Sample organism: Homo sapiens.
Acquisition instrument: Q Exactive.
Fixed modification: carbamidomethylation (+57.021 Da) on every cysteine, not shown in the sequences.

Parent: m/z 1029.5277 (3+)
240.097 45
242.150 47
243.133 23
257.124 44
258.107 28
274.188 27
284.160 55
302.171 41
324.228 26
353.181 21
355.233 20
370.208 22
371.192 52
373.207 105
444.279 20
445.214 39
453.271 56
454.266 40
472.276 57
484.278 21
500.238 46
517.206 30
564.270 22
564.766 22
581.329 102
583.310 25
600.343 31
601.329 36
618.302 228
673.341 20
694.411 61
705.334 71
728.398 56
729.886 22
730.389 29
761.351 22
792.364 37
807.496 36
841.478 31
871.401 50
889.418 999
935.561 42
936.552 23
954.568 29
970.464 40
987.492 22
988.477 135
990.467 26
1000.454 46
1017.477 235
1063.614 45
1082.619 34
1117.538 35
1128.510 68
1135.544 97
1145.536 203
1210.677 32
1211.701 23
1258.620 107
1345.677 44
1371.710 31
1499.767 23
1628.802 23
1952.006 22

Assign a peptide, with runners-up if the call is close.
TSLAVECGAVFPLLEQLLQQPSSPSCVR
Estimated probability: 99%

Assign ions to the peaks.
1017.477 y9+, 618.302 y5+, 1145.536 y10+, 988.477 b10+, 1258.620 y11+, 373.207 b4+, 581.329 int. PLLEQ, 1135.544 b11+, 705.334 y6+, 1128.510 y10-NH3+, 694.411 int. PLLEQL, 472.276 b5+, 453.271 int. PLLE, 284.160 b3-H2O+, 371.192 int. LEQ, 871.401 b9-H2O+, 242.150 int. QL, 500.238 y9-H2O++, 1000.454 y9-NH3+, 240.097 int. EQ-H2O, 257.124 int. QQ, 1345.677 b13+, 302.171 b3+, 970.464 b10-H2O+, 454.266 b5-H2O+, 445.214 y8++, 792.364 y7+, 1117.538 b11-H2O+, 1371.710 y12+, 258.107 int. EQ, 274.188 y2+, 324.228 int. PLL, 583.310 b6-H2O+, 1628.802 y14+, 1499.767 y13+, 243.133 int. LE, 564.766 y10-H2O++ M+1, 564.270 y10-H2O++, 761.351 b7+, 370.208 int. LQQ, 353.181 int. LEQ-H2O, 484.278 int. LLEQ, 444.279 a5+, 355.233 int. QLL

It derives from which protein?
Importin-13 (IPO13, O94829), residues 192 to 219.

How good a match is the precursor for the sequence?
Referenced to the computed m/z of 1029.5265, the error is +1.2 ppm.

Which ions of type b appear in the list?
b3, b4, b5, b7, b10, b11 and b13.